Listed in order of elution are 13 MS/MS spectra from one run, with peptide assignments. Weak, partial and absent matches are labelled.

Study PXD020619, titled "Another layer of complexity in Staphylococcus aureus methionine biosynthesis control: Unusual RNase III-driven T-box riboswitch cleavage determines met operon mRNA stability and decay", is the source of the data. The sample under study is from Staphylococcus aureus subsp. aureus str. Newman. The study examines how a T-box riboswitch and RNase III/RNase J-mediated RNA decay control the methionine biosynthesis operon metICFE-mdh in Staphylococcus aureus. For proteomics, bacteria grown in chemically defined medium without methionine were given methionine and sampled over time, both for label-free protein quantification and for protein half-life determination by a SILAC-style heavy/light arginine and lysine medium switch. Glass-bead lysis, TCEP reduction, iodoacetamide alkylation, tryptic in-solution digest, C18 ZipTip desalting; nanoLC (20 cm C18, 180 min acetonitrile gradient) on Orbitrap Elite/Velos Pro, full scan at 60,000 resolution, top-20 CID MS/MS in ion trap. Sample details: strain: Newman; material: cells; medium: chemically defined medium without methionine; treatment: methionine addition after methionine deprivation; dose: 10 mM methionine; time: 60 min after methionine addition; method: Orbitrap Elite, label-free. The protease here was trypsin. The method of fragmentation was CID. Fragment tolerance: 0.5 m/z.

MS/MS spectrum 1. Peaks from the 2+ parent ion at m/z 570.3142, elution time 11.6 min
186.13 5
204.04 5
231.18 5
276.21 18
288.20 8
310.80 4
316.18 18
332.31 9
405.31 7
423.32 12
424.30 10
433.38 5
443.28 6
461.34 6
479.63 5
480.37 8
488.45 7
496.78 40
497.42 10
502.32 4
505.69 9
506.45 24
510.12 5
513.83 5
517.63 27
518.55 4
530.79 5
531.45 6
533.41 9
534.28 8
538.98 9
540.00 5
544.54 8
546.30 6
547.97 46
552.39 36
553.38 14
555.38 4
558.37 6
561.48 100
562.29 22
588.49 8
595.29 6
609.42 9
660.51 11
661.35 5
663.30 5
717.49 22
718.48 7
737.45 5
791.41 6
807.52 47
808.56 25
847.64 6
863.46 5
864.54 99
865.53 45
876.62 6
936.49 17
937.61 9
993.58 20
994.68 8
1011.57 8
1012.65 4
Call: unidentified
Observed mass: 1138.614 Da

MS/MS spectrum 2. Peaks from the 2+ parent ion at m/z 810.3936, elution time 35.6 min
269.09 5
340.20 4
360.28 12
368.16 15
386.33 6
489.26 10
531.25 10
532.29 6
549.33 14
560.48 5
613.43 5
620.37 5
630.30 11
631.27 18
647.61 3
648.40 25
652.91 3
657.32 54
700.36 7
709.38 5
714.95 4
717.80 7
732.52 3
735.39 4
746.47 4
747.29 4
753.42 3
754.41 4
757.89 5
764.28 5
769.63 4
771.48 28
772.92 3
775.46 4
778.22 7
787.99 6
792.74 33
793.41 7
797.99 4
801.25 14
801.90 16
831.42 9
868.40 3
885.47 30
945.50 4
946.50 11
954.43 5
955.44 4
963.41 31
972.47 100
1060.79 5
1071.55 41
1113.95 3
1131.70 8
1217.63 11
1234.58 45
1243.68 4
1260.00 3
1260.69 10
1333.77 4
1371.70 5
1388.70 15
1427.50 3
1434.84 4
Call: (cam)-GATVYVSNNPAEQGR, probability 0.60
Observed mass: 1618.773 Da
Matched peaks: 972.47 y9+, 657.32 y6+, 1234.58 y11+, 1071.55 y10+, 963.41 b9+, 885.47 y8+, 771.48 y7+, 648.40 b6+, 368.16 b4-H2O+, 1388.70 b13+, 801.25 parent-H2O++, 549.33 b5+, 360.28 y3+, 630.30 b6-H2O+, 946.50 b9-NH3+, 1217.63 y11-NH3+, 489.26 y4+, 1260.69 b12+, 531.25 b5-H2O+, 831.42 b8-H2O+, 1131.70 b11+, 954.43 y9-H2O+, 269.09 b3-H2O+, 620.37 a6+, 1371.70 b13-NH3+, 735.39 b7+, 754.41 y7-NH3+, 945.50 b9-H2O+, 1243.68 b12-NH3+, 1434.84 y13+, 1333.77 y12+, 868.40 y8-NH3+

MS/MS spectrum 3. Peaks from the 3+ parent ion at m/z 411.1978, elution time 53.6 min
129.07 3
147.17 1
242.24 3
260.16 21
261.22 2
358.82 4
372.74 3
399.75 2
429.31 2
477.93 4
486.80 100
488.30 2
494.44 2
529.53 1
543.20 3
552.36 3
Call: M(ox)D(-h2o)FNTHLDLK, probability 0.70 or M(ox)DFNT(-h2o)HLDLK, probability 0.15
Localization is not certain.
Taxon: Staphylococcus aureus
Observed mass: 1230.572 Da
Matched peaks (top candidate): 486.80 b8++, 260.16 y2+, 372.74 b6++, 129.07 y1-H2O+, 242.24 y2-H2O+, 488.30 y4+, 494.44 y8++, 429.31 b7++, 147.17 y1+

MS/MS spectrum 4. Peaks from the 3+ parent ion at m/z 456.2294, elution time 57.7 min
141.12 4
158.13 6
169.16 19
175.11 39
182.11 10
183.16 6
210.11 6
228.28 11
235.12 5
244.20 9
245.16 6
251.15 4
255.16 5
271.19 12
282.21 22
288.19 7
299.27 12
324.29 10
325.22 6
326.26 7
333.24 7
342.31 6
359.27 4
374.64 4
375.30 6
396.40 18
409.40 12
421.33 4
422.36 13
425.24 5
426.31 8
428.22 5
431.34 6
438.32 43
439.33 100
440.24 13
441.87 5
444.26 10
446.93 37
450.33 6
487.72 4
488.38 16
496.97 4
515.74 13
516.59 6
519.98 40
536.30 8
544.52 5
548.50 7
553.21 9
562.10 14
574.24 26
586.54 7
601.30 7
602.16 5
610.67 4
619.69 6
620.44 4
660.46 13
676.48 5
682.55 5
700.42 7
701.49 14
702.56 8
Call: M(ox)D(-h2o)YKETLLMPK, probability 0.45 or M(ox)DYKE(-h2o)TLLMPK, probability 0.40 or M(ox)DYKET(-h2o)LLMPK, probability 0.05
Localization is not certain.
Taxon: Staphylococcus aureus
Observed mass: 1365.666 Da
Matched peaks (top candidate): 488.38 y4+, 562.10 y9++ or b9++, 324.29 b5-H2O++, 244.20 y2+, 536.30 b4+, 333.24 b5++

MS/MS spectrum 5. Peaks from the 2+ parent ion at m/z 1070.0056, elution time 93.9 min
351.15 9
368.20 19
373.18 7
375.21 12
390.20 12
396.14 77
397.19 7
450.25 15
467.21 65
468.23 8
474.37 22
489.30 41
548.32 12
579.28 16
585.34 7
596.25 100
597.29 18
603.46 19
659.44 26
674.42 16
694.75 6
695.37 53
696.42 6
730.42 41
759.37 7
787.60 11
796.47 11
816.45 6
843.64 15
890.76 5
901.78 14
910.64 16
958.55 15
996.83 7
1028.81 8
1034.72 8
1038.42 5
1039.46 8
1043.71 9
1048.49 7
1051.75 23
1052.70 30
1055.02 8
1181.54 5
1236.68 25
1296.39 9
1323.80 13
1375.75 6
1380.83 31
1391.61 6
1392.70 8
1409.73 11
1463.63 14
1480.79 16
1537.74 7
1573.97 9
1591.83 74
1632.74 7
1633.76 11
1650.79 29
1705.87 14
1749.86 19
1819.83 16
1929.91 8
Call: (cam)-YVNNPNGSYDDIAGIVNEK, probability 0.65
Observed mass: 2137.997 Da
Matched peaks: 1591.83 y15+, 730.42 y7+, 489.30 y4+, 1380.83 y13+, 1650.79 b15+, 659.44 y6+, 1236.68 y11+, 1749.86 b16+, 1480.79 b13+, 910.64 y17++, 1819.83 y17+, 958.55 y9+, 843.64 y8+, 1463.63 b13-NH3+, 1705.87 y16+, 1323.80 y12+, 548.32 b4+, 390.20 y3+, 796.47 y15++, 1409.73 b12+, 787.60 y15-H2O++, 1633.76 b15-NH3+, 1392.70 b12-NH3+, 1537.74 b14+, 1632.74 b15-H2O+, 759.37 b6+, 1048.49 b9-H2O+, 373.18 y3-NH3+, 585.34 y5-NH3+, 1391.61 b12-H2O+, 816.45 b7+, 1181.54 b10+, 1038.42 a9+

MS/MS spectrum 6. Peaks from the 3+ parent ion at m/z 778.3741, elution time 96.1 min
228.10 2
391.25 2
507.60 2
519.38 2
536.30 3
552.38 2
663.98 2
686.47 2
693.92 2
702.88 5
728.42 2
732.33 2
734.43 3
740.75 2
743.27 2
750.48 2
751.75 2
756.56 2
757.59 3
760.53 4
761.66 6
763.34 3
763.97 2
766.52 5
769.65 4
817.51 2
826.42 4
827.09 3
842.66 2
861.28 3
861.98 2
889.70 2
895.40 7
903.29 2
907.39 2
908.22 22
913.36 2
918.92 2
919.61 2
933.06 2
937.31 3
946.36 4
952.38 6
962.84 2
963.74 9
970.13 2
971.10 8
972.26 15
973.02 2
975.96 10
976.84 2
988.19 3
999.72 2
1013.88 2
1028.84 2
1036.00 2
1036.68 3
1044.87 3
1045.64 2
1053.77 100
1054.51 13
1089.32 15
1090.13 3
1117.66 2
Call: (cam)-VAYQYETQYNLHDVYEKL, probability 0.65
Observed mass: 2332.100 Da
Matched peaks: 1053.77 y16++, 908.22 y14++, 972.26 y15++, 1089.32 y17++, 895.40 b7-NH3+, 766.52 y6+, 826.42 y13++, 519.38 b4+, 228.10 b2+

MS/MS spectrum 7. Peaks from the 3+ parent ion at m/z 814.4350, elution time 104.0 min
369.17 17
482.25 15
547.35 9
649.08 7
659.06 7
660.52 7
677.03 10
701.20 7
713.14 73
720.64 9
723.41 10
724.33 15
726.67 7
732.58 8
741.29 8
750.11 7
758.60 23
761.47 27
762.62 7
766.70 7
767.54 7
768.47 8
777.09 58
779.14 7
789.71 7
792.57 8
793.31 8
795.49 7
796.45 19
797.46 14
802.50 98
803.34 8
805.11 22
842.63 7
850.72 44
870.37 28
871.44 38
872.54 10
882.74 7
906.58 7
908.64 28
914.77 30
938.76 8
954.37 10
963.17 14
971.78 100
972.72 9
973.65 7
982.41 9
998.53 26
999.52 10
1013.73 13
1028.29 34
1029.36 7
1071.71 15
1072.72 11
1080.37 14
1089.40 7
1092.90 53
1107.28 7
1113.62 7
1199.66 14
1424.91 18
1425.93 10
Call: QQEINQFKPQQYFTLSLTVK at M+1, probability 0.99
Explained intensity: 64%
Taxon: Staphylococcus aureus
Observed mass: 2440.283 Da (M+1 peak)
Matched peaks: 971.78 y16++, 713.14 y12++, 777.09 y13++, 1092.90 y18++, 850.72 y14++, 871.44 b7-NH3+, 1028.29 y17++, 914.77 y15++, 870.37 b7-H2O+, 908.64 y8+, 761.47 y7+, 998.53 b8-H2O+, 1424.91 y12+, 369.17 b3-NH3+, 482.25 b4-NH3+, 1071.71 y9+, 724.33 b6-NH3+, 1199.66 y10+, 1072.72 y9+ isotope, 999.52 b8-H2O+ isotope, 1425.93 y12+ isotope, 872.54 b7-NH3+ isotope, 723.41 b6-H2O+, 982.41 b16-H2O++ or b16-NH3++, 547.35 y5+, 938.76 b15-H2O++, 741.29 b6+, 762.62 y7+ isotope, 660.52 y6+, 1113.62 b9+

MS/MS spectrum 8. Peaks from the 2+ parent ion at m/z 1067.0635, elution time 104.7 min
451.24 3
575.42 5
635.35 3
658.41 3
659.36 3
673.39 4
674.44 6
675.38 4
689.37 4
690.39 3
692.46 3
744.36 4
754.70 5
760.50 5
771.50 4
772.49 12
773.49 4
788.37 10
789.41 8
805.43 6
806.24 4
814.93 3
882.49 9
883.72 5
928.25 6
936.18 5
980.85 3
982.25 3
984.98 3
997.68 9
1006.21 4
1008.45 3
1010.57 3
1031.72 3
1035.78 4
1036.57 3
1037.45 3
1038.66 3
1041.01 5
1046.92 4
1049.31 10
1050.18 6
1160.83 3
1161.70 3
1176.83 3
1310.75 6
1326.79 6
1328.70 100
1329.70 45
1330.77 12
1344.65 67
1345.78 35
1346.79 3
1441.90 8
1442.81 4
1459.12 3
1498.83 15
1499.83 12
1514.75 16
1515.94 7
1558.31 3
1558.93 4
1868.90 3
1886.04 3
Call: YVNELGLP(ox)AYDAHVLTLTK, probability 0.30
Observed mass: 2132.112 Da
Matched peaks: 1344.65 y12+, 1345.78 y12+ isotope, 1514.75 y14+, 772.49 b7-NH3+, 882.49 y8+, 997.68 y9+, 1515.94 y14+ isotope, 1326.79 y12-H2O+, 674.44 y6+, 575.42 y5+, 936.18 y17++, 771.50 b7-H2O+, 773.49 b7-NH3+ isotope, 1558.93 b14+, 1886.04 b17+, 1160.83 y10+, 659.36 b6-NH3+, 1161.70 y10+ isotope, 1868.90 b17-NH3+, 658.41 b6-H2O+

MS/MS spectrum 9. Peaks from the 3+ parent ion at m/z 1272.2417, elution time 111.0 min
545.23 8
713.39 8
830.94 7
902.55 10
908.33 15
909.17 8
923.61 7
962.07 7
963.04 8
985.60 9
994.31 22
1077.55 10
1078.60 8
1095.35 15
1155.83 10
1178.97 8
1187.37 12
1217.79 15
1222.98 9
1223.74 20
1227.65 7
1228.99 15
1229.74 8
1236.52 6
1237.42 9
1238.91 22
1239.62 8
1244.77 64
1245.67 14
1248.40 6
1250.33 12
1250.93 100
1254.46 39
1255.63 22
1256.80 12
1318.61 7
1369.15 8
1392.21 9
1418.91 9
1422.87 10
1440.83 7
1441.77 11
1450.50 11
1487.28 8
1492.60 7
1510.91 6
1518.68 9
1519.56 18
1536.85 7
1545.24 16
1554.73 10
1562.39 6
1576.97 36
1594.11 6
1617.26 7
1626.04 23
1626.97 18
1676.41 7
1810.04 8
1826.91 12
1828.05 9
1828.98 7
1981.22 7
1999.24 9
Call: EGYNVVDHYTYVLASDGDLM(ox)EGISHEAASFAGHN(deam)K at M+1, probability 0.65 or EGYNVVDHYTYVLASDGDLM(ox)EGISHEAASFAGHNK at M+2, probability 0.25
Either deamidation, or the instrument picked a heavier isotope.
Taxon: Staphylococcus aureus
Observed mass: 3813.703 Da (M+1 peak)
Matched peaks (top candidate): 1576.97 y29++, 1626.04 y30++, 994.31 y19++, 1519.56 y28++, 908.33 y17++, 1095.35 y21++, 1826.91 b16+, 1187.37 y23++, 1450.50 y27++, 1441.77 y27-H2O++, 1155.83 y32+++, 1077.55 b9+, 985.60 y19-H2O++, 1828.05 b16+ isotope, 1222.98 b22++, 1237.42 y24++, 1239.62 y12-NH3+, 1078.60 b9+ isotope, 1369.15 y26++, 545.23 b5-H2O+, 1318.61 y25++, 1536.85 b13-NH3+, 1617.26 y30-H2O++, 1440.83 b12+

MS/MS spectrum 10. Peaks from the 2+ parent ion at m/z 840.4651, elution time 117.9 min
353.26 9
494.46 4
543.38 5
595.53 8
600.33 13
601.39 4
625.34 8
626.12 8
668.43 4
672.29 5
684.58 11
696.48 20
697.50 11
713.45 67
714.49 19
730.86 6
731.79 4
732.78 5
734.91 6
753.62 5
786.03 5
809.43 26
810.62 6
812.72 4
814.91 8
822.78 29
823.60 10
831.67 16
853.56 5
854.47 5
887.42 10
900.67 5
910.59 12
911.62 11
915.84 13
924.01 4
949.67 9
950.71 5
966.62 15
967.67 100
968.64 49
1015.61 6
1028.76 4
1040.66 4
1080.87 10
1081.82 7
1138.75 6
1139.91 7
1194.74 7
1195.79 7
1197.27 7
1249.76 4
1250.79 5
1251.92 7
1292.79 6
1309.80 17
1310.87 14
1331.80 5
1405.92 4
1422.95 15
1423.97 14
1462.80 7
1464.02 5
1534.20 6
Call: (cam)-VTIDNIGTLTTYIAK, probability 0.65
Observed mass: 1678.916 Da
Matched peaks: 967.67 y9+, 713.45 b6+, 968.64 y9+ isotope, 809.43 y7+, 696.48 y6+ or b6-NH3+, 714.49 b6+ isotope, 1309.80 y12+, 831.67 parent-H2O++, 966.62 b9-H2O+, 1422.95 y13+, 1310.87 y12+ isotope, 1423.97 y13+ isotope, 600.33 b5+, 910.59 y8+, 1080.87 y10+, 353.26 b3-H2O+, 949.67 y9-H2O+, 595.53 y5+, 1194.74 y11+, 1081.82 y10+ isotope, 1462.80 b13+, 810.62 y7+ isotope, 1292.79 y12-NH3+, 950.71 y9-H2O+ isotope, 853.56 b8-H2O+, 1331.80 b12-H2O+, 601.39 b5+ isotope, 494.46 y4+, 1405.92 y13-NH3+

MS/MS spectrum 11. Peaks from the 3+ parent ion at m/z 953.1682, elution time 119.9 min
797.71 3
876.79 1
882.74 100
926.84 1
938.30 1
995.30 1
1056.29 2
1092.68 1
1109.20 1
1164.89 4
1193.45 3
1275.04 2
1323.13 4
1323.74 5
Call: IVPYGPIEISPAAQ(deam)GVHYGQSVFEGLK, probability 0.20 or IVPYGPIEISPAAQGVHYGQ(deam)SVFEGLK, probability 0.20 or IVPYGPIEISPAAQGVHYGQSVFEGLK at M+1, probability 0.10
Observed mass: 2856.483 Da
Matched peaks (top candidate): 882.74 y25+++, 1164.89 y22++, 1323.13 y25++, 797.71 b16++, 1193.45 y23++

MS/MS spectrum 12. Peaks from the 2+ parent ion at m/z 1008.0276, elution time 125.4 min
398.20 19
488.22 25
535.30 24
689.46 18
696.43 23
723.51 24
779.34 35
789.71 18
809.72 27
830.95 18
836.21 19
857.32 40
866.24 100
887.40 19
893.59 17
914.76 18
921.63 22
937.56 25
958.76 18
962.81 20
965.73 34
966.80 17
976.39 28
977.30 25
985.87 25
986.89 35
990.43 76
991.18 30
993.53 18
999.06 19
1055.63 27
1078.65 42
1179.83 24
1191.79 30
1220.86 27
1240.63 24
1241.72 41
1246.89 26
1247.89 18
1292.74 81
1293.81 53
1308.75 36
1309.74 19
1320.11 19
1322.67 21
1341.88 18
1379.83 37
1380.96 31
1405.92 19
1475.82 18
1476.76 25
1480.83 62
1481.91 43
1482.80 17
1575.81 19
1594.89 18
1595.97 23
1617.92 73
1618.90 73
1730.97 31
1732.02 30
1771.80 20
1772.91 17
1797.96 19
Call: (cam)-VQHLTAEEIIQYISDAK, probability 0.40 or VQH(cam)LTAEEIIQYISDAK, probability 0.05
Localization is not certain.
Observed mass: 2014.041 Da
Matched peaks (top candidate): 866.24 y15++, 1480.83 y13+, 1481.91 y13+ isotope, 1078.65 b9+, 1379.83 y12+, 1308.75 y11+, 1730.97 y15+, 1380.96 y12+ isotope, 1732.02 y15+ isotope, 1191.79 b10+, 937.56 y8+, 1179.83 y10+, 535.30 b4+, 696.43 y6+, 1595.97 b13+, 1575.81 y14-H2O+, 999.06 parent-H2O++, 1309.74 y11+ isotope, 1797.96 b15+, 689.46 b6-H2O+

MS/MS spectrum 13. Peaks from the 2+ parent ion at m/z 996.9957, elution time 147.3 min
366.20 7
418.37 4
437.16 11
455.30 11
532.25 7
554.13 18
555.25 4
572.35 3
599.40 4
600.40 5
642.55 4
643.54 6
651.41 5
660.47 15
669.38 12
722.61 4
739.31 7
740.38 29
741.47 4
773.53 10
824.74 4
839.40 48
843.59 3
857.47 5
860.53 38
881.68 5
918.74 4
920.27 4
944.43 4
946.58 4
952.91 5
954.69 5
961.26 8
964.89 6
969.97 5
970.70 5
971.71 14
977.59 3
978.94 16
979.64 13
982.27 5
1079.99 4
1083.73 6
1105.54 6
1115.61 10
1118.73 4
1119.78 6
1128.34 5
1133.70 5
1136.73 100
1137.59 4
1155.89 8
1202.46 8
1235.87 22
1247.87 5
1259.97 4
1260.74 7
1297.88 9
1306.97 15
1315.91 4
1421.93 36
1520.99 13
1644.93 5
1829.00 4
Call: E(cam)AGSAVDAVFESIQNSLAK, probability 0.20 or (cam)-EAGSAVDAVFESIQNSLAK, probability 0.15
Localization is not certain.
Observed mass: 1991.977 Da
Matched peaks (top candidate): 1136.73 y10+, 839.40 b9-H2O+, 860.53 y8+, 1421.93 y13+, 740.38 b8-H2O+, 1235.87 y11+, 554.13 b6-H2O+, 660.47 y6+, 1306.97 y12+, 971.71 y9-H2O+, 1520.99 y14+, 669.38 b7-H2O+, 455.30 b5-H2O+, 1115.61 b11-H2O+, 773.53 y7+, 1202.46 b12-H2O+, 532.25 y5+, 643.54 y6-NH3+, 1105.54 a11+, 1119.78 y10-NH3+, 857.47 b9+, 1644.93 b16-H2O+, 1133.70 b11+, 741.47 b8-H2O+ isotope, 555.25 b6-H2O+ isotope, 418.37 y4+, 1315.91 b13-H2O+, 1118.73 y10-H2O+, 1829.00 b18-H2O+, 1137.59 y10+ isotope, 642.55 y6-H2O+, 843.59 y8-NH3+, 572.35 b6+